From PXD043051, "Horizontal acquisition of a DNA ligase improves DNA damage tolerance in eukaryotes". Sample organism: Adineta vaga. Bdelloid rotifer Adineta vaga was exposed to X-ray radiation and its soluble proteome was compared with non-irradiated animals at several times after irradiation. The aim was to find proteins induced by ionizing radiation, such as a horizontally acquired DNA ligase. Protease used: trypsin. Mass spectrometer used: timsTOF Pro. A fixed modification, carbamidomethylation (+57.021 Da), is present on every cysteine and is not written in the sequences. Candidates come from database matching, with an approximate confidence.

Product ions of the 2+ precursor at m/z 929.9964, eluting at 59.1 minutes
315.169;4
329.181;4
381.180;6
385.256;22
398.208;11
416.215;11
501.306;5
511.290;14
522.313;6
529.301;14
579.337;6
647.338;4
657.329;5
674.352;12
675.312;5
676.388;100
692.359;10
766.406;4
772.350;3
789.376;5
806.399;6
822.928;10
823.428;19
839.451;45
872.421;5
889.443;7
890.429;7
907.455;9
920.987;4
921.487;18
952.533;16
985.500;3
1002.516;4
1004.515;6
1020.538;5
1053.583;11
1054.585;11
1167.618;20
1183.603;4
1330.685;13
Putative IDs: no peptide assigned
Measured neutral mass: 1857.978 Da